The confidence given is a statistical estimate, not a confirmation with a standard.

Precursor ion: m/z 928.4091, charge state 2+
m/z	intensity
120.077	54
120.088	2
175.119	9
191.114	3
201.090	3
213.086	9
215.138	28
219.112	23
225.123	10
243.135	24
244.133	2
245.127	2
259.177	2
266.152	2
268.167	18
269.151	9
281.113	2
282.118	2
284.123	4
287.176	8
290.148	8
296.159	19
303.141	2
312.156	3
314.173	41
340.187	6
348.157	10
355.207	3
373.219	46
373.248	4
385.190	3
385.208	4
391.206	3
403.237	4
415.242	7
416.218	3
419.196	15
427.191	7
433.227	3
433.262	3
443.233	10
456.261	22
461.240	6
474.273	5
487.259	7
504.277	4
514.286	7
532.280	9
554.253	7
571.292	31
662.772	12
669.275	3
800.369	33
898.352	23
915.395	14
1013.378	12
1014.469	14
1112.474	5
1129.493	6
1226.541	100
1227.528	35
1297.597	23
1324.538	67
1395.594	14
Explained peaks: y1 +R 175.12 | y3 +PT 373.22 | b2 +EL 243.14 | b3 +A 314.17 | b4 +F 461.24 | b5 +A 532.28 | y3-18 355.21 | y4-98 456.26 | y5-98 571.29 | y12-98 1226.54 | b2-18 225.12 | b3-18 296.16 | b4-18 443.23 | a2 215.14 | int. PD 213.09 | int. AF 219.11 | int. APD 284.12 | int. AFA 290.15 | int. PDV 312.16 | int. LAFA 403.24
Best candidate: ELAFAPDVDGGDDT(ph)PTR - 99%
Molecular formula: C75H115N20O33P; Calculated monoisotopic mass: 1854.7673 Da; Precursor mass error: +19.6 ppm; Intensity explained: 47%; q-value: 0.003; From protein: 1,3-beta-glucan synthase (CHLRE_13g574900v5, A0A2K3CZX6); Location: 1965-1981; Organism: Chlamydomonas reinhardtii; Neutral mass: 1854.804 Da

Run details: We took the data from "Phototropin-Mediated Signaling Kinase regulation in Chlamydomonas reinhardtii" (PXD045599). The specimen is from Chlamydomonas reinhardtii. Enzyme: trypsin. MS instrument: TripleTOF 5600.